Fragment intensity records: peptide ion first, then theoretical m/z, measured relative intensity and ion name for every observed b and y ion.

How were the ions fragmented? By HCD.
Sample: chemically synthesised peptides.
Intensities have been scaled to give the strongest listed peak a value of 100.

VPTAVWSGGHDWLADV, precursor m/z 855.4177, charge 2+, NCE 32
118.0863	7	y1
197.1284	30	b2
233.1132	21	y2
298.1761	20	b3
304.1503	6	y3
369.2133	100	b4
417.2344	4	y4
468.2816	34	b5
496.7511	3	b10^2+
554.2645	66	b11^2+
603.3137	2	y5
647.3042	24	b12^2+
703.8462	10	b13^2+
741.3930	4	b7
796.8782	10	b15^2+
805.8835	3	y15^2+
855.3995	9	y7
912.4210	7	y8
969.4424	10	y9
992.4948	5	b10
1056.4745	17	y10
1107.5217	15	b11
1242.5538	24	y11
1293.6011	7	b12
1341.6222	7	y12
1406.6852	3	b13
1412.6593	6	y13
1477.7223	2	b14
1513.7070	5	y14

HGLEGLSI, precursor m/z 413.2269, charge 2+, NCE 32
110.0706	48	Imm-H
132.1019	100	y1
195.0876	37	b2
219.1339	95	y2
308.1717	25	b3
437.2143	22	b4
494.2358	83	b5
607.3198	61	b6
694.3519	25	b7

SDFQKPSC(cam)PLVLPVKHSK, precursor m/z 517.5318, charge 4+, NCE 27
147.1128	15	y1
203.0663	65	b2
234.1448	7	y2
348.2136	30	y6^2+
350.1347	8	b3
371.2037	8	y3
373.2412	23	y10^3+
395.6901	3	b7^2+
404.7556	10	y7^2+
454.2898	8	y8^2+
475.7055	3	b8^2+
478.1932	3	b4
487.9464	5	y13^3+
499.2987	5	y4
510.8318	8	y9^2+
524.2318	2	b9^2+
530.6447	25	y14^3+
559.3582	85	y10^2+
573.3309	13	y15^3+
580.7739	5	b10^2+
598.3671	2	y5
622.3537	100	y16^3+
639.3735	3	y11^2+
641.0049	3	b17^3+
660.6960	23	y17^3+
682.8896	3	y12^2+
695.4199	82	y6
703.3409	3	b6
731.4160	57	y13^2+
790.3730	3	b7
795.4634	15	y14^2+
808.5040	22	y7
907.5724	15	y8
950.4036	5	b8
1020.6564	2	y9
1117.7092	2	y10

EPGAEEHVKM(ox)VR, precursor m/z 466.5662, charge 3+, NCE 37
175.1190	39	y1
274.1874	22	y2
275.1625	6	y4^2+
324.6967	6	y5^2+
355.1612	3	b4
393.2262	86	y6^2+
421.2228	28	y3
457.7475	31	y7^2+
522.2687	42	y8^2+
549.3177	89	y4
557.7873	22	y9^2+
586.2980	100	y10^2+
634.8244	6	y11^2+
648.3862	69	y5
785.4451	25	y6
914.4877	6	y7

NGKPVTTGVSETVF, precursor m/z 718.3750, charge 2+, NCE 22
166.0863	18	y1
265.1547	36	y2
300.1666	23	b3
366.2024	8	y3
427.7402	13	b9^2+
471.2562	8	b10^2+
495.2449	3	y4
496.2878	21	b5
535.7775	21	b11^2+
582.2770	10	y5
586.3013	100	b12^2+
597.3355	15	b6
635.8355	49	b13^2+
698.3832	13	b7
755.4046	5	b8
854.4730	49	b9
940.4622	5	y9
941.5051	10	b10
1070.5476	21	b11
1136.5834	15	y11
1171.5953	33	b12
1270.6637	8	b13

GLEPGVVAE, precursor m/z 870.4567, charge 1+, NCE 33
148.0604	2	y1
171.1128	17	b2
219.0975	9	y2
300.1554	8	b3
318.1660	8	y3
397.2082	3	b4
454.2296	8	b5
553.2980	42	b6
571.3086	100	y6
652.3665	17	b7
723.4036	6	b8

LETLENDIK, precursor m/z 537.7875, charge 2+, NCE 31
147.1128	6	y1
243.1339	42	b2
260.1969	17	y2
344.1816	12	b3
366.2003	3	y6^2+
375.2238	5	y3
489.2667	14	y4
618.3093	31	y5
731.3934	17	y6
832.4411	100	y7
961.4836	24	y8

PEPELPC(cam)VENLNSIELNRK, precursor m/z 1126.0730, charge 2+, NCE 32
227.1026	73	b2
324.1554	3	b3
453.1980	21	b4
530.3409	8	y4
566.2820	17	b5
659.3835	8	y5
794.9092	4	y13^2+
843.4356	61	y14^2+
859.4996	6	y7
899.9777	16	y15^2+
973.5425	12	y8
1013.0253	49	y17^2+
1086.6266	8	y9
1200.6696	17	y10
1329.7122	20	y11
1428.7805	8	y12
1588.8112	10	y13
1685.8639	100	y14
1798.9480	6	y15

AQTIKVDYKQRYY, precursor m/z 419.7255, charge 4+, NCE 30
182.0812	7	y1
200.1030	16	b2
301.1506	4	b3
345.1445	4	y2
379.2032	25	y5^2+
414.2347	2	b4
421.5558	3	y9^3+
459.2505	6	y10^3+
460.7349	100	y6^2+
492.9330	14	y11^3+
501.2456	12	y3
518.2484	16	y7^2+
567.7825	20	y8^2+
629.3042	71	y4
631.8300	50	y9^2+
688.3721	8	y10^2+
757.3992	18	y5
920.4625	6	y6
1035.4894	9	y7
1134.5579	5	y8

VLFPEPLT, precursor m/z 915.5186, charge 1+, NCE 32
213.1598	24	b2
233.1496	6	y2
330.2024	100	y3
360.2282	8	b3
457.2809	4	b4
459.2449	4	y4
556.2977	33	y5
586.3235	4	b5
703.3661	14	y6

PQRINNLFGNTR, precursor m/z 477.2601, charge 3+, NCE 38
175.1190	21	y1
191.6135	5	b3^2+
226.1186	5	b2
248.1555	2	b4^2+
276.1666	7	y2
297.6534	1	y5^2+
305.1770	25	b5^2+
362.1985	30	b6^2+
382.2197	12	b3
390.2096	7	y3
418.7405	2	b7^2+
447.2310	85	y4
495.3038	5	b4
594.2994	100	y5
602.8309	6	y10^2+
609.3467	23	b5
666.8602	21	y11^2+
707.3835	13	y6
723.3896	53	b6
821.4265	3	y7
836.4737	4	b7
935.4694	2	y8
1048.5535	2	y9

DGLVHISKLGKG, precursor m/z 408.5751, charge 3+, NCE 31
131.0815	2	y3^2+
173.0557	11	b2
187.6235	2	y4^2+
204.1343	8	y2
251.6710	2	y5^2+
261.1557	18	y3
286.1397	7	b3
295.1870	4	y6^2+
351.7291	3	y7^2+
374.2398	20	y4
420.2585	100	y8^2+
469.7927	46	y9^2+
502.3347	6	y5
522.2671	3	b5
526.3348	9	y10^2+
554.8455	21	y11^2+
589.3668	24	y6
702.4509	24	y7
839.5098	5	y8